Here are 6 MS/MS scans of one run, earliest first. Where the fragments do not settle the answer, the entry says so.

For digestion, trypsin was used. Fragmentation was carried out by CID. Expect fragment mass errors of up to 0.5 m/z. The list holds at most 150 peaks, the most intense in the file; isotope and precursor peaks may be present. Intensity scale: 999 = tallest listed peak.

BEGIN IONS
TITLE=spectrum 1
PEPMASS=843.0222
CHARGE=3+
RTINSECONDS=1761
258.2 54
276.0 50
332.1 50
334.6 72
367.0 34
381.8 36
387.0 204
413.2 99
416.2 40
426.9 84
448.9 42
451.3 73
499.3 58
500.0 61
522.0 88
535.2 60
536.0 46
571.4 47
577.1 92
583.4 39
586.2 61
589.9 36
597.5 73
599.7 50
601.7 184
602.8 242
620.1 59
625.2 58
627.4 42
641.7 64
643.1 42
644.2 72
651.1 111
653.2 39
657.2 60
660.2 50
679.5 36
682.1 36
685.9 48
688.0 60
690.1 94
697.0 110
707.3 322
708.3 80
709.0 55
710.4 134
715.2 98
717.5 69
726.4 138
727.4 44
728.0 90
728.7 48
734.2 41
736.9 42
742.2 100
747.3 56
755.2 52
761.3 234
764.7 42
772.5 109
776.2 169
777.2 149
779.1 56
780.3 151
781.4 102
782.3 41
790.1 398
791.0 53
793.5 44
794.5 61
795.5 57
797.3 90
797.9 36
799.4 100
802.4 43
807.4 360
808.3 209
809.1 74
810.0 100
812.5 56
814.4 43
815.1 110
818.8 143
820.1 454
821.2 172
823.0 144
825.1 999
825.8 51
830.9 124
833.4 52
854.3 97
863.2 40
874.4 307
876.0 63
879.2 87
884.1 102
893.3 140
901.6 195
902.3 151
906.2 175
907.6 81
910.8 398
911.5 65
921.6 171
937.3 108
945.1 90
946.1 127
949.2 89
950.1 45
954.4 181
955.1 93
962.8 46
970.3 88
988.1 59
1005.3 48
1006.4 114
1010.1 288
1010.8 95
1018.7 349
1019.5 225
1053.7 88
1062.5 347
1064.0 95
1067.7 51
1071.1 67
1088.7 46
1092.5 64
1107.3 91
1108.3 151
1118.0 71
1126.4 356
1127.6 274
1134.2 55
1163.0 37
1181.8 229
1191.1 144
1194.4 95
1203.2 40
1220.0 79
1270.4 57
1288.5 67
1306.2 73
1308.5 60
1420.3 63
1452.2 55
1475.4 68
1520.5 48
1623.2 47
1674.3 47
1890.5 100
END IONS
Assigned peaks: 276.0 y2 +EK | 707.3 y6 | 820.1 y7 +L | 949.2 y8 +E | 1006.4 y9 +G | 906.2 y16++ | 970.3 y17++ +Q(deam) | 653.2 b12++ | 761.3 b14++ +DT | 790.1 b15++ +G | 854.3 b16++ +E | 910.8 b17++ +L | 954.4 b18++ +S | 1018.7 b19++ +E | 1062.5 b20++ +S | 1126.4 b21++ +Q | 1191.1 b22++ +E | 258.2 y2-H2O | 802.4 y7-H2O | 602.8 y11-H2O++ | 499.3 b5-H2O | 1010.1 b19-H2O++ | 708.3 y6 M+1 | 821.2 y7 M+1 | 950.1 y8 M+1
Candidate peptides:
* SGENEAQ(deam)KEDSEDTGELSESQEK (prob. 0.70)
* SGEN(deam)EAQKEDSEDTGELSESQEK (prob. 0.20)
The peaks do not settle the modification site.

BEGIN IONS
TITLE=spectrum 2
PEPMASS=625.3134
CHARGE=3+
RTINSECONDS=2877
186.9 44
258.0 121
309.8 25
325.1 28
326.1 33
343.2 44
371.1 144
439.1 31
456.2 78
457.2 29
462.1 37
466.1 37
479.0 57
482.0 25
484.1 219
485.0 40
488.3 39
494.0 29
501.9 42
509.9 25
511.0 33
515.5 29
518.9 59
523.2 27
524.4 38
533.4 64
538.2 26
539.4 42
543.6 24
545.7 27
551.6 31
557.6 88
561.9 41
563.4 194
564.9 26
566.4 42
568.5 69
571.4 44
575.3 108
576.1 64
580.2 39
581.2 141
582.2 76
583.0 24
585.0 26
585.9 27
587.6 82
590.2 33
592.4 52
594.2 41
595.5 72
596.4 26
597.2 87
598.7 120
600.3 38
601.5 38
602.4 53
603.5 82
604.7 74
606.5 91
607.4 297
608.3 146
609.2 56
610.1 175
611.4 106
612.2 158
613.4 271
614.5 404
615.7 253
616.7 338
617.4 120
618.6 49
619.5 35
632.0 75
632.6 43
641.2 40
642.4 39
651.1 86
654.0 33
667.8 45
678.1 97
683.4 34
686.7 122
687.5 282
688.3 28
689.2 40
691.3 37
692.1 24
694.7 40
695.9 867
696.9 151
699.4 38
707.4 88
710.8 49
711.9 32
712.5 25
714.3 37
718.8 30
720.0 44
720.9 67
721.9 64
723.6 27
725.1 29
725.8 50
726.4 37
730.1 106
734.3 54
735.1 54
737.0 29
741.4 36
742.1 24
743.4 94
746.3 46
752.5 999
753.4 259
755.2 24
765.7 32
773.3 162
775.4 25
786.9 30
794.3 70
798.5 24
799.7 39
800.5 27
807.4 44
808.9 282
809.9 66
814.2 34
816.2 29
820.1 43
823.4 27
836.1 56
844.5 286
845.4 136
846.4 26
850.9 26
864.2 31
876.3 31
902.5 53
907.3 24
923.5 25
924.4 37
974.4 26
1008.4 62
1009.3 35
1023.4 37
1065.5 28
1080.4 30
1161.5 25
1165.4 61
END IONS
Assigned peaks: 462.1 y4 | 590.2 y5 +K | 1161.5 y10 | 581.2 y10++ | 695.9 y12++ +QT | 752.5 y13++ +L | 808.9 y14++ +L | 844.5 y15++ +A | 563.4 y15+++ | 606.5 y16+++ +E | 258.0 b3 +GEA | 371.1 b4 +L | 484.1 b5 +L | 612.2 b6 +Q | 743.4 y13-H2O++ | 485.0 b5 M+1
Candidate peptides:
* GEALLQTPECEIKEEGK (prob. 0.99)

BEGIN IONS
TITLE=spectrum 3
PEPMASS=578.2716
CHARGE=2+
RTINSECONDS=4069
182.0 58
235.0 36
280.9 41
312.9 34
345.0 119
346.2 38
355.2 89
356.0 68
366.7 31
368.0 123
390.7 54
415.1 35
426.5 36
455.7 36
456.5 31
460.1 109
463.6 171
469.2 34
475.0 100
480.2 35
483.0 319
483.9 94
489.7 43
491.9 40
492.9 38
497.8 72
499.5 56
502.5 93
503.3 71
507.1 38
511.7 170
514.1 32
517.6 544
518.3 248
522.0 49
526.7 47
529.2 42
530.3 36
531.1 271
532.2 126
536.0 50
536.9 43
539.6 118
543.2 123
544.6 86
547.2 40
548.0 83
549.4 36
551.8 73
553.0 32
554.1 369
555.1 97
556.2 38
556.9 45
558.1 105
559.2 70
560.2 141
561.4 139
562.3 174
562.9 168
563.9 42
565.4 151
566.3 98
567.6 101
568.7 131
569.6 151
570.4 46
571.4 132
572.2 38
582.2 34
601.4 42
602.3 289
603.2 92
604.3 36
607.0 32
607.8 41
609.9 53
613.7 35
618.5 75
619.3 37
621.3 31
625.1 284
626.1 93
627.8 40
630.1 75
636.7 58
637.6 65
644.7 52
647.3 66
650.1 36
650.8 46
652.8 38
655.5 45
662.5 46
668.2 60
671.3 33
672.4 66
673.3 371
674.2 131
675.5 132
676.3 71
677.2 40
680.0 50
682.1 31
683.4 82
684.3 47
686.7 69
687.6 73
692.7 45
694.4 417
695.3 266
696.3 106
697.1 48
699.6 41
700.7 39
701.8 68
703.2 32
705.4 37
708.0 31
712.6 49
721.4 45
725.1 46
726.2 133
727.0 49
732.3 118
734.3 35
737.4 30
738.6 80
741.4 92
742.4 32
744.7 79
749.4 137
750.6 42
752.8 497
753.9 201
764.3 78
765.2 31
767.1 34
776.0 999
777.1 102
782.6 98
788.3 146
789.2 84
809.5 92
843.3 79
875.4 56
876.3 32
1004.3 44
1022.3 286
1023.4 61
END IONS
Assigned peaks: 280.9 y2 +FD | 368.0 y3 +S | 483.0 y4 +D | 554.1 y5 +A | 625.1 y6 +A | 843.3 y8 +FA | 460.1 b5 | 531.1 b6 +A | 602.3 b7 +A | 673.3 b8 +A | 788.3 b9 +D | 875.4 b10 +S | 1022.3 b11 +F | 536.0 y5-H2O | 483.9 y4 M+1 | 532.2 b6 M+1 | 555.1 y5 M+1 | 603.2 b7 M+1 | 626.1 y6 M+1 | 674.2 b8 M+1 | 789.2 b9 M+1 | 876.3 b10 M+1 | 1023.4 b11 M+1
Candidate peptides:
* AIGAFAAADSFD (prob. 0.99)

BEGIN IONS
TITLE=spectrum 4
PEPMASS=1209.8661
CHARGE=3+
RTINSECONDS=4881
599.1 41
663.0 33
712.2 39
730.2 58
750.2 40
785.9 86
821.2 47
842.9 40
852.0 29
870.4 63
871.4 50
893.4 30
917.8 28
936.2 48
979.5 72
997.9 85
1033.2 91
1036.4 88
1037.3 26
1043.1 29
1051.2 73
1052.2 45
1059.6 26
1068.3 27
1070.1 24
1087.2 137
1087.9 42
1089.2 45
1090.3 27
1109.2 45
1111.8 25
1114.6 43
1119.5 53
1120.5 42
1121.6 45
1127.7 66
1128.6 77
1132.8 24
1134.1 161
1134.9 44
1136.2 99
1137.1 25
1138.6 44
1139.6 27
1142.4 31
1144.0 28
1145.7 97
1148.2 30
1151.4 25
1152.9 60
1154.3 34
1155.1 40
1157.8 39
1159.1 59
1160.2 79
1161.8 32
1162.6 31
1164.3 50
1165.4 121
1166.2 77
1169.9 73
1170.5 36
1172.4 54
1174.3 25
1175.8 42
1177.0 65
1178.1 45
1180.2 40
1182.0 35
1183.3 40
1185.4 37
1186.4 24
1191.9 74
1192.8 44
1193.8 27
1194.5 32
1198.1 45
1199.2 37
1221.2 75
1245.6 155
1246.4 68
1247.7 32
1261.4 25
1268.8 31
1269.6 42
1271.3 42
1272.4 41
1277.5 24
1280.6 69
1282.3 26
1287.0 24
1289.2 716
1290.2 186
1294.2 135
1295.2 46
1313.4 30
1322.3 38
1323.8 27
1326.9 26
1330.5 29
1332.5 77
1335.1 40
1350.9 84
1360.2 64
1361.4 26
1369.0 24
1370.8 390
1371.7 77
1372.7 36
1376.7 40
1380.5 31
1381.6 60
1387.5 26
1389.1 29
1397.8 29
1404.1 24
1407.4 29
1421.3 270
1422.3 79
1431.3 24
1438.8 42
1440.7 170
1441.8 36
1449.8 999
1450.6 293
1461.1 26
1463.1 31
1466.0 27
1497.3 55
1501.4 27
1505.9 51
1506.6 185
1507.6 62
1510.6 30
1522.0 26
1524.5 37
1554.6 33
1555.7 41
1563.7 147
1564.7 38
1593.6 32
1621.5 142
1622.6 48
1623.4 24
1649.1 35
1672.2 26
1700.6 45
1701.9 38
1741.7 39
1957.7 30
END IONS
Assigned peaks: 785.9 y13++ | 1036.4 y18++ | 1087.2 y19++ +T | 1245.6 y22++ +CDV | 1289.2 y23++ +S | 1370.8 y24++ +Y | 1421.3 y25++ +T | 1449.8 y26++ +G | 1506.6 y27++ +L | 1563.7 y28++ +D | 1621.5 y29++ +D | 1134.1 y31+++ +GT | 1138.6 b11 | 1440.7 y26-H2O++ | 1139.6 b11 M+1
Candidate peptides:
* DLGTDDLGTYSCDVTDTDGIASSYLIDEEEMKR (prob. 0.99)

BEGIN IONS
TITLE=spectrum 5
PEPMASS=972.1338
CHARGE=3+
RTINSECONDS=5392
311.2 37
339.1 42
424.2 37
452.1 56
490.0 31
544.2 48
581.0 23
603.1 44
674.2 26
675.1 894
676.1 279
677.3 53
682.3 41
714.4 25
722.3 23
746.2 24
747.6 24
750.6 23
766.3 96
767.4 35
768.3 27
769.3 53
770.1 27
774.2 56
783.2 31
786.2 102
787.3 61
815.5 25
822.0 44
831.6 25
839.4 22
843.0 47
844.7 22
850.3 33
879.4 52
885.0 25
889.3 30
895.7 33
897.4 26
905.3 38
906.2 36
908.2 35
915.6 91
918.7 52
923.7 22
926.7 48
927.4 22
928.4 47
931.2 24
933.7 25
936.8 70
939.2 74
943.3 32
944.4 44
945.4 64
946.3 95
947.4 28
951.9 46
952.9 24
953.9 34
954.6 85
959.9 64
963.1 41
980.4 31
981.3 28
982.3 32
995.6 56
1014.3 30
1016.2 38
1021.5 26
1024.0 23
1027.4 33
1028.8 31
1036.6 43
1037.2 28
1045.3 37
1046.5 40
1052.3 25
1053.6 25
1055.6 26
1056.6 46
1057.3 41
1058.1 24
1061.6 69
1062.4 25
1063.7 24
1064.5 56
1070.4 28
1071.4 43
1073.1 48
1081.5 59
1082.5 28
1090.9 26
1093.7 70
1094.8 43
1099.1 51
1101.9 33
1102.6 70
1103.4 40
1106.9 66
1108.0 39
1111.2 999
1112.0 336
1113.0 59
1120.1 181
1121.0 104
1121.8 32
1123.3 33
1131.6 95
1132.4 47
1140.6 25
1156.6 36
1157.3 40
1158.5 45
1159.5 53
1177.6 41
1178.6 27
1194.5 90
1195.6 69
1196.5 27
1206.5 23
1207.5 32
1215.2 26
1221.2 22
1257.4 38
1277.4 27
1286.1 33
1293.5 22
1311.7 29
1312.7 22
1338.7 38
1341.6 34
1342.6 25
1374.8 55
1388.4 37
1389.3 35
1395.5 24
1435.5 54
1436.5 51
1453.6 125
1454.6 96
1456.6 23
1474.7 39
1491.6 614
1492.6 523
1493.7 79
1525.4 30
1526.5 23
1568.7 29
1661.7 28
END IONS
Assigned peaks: 675.1 y6 | 774.2 y7 +V | 946.3 y9 +AT | 1388.4 y13 | 786.2 b7 | 982.3 b9 +PV | 1081.5 b10 +V | 1194.5 b11 +I | 1120.1 b21++ | 1111.2 b21-H2O++ | 676.1 y6 M+1 | 787.3 b7 M+1 | 947.4 y9 M+1 | 1082.5 b10 M+1 | 1195.6 b11 M+1 | 1389.3 y13 M+1
Candidate peptides:
* GWVSENIPVVITTEPTEDATVPESDDL selected as M+1 (prob. 0.30)
* another sequence or form (prob. 0.70)

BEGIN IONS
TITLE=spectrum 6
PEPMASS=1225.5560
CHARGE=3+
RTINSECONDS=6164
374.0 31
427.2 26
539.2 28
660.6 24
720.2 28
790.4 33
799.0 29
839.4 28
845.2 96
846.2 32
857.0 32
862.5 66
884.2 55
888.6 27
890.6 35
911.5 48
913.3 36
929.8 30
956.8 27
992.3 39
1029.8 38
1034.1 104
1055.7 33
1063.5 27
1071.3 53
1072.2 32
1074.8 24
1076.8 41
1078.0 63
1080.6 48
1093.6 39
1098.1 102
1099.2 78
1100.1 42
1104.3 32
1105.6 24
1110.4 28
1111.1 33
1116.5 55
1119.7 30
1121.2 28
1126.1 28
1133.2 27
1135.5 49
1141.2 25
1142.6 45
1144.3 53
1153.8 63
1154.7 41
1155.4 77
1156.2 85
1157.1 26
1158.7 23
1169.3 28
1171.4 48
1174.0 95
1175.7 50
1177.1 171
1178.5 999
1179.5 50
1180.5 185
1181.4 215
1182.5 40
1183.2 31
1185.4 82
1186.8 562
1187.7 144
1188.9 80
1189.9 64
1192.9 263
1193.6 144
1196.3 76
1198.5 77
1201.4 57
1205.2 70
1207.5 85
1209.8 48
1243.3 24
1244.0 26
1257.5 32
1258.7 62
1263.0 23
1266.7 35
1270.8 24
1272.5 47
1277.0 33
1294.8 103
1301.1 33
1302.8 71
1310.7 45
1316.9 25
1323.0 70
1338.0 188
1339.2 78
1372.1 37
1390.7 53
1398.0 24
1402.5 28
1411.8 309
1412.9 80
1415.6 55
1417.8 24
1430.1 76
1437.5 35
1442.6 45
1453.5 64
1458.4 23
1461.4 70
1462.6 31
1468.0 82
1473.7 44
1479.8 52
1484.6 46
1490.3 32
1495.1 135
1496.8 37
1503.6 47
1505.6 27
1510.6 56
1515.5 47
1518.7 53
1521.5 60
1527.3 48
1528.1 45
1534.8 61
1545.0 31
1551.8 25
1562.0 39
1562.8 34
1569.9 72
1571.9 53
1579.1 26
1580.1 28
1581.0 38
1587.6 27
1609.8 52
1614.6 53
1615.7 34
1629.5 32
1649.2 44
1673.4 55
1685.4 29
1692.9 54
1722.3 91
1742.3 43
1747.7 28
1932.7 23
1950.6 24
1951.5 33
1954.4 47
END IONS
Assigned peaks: 1192.9 y10 | 1468.0 y12 +FK | 1034.1 y17++ | 1098.1 y18++ +Q | 1294.8 y21++ +MFD | 1411.8 y23++ +FS | 1581.0 b29-H3PO4++
Candidate peptides:
* AGAEGS(ph)SNVFSMFDQTQIQEFKEAFTVIDQNR (prob. 0.55)
* AGAEGSS(ph)NVFSMFDQTQIQEFKEAFTVIDQNR (prob. 0.35)
The peaks do not settle the modification site.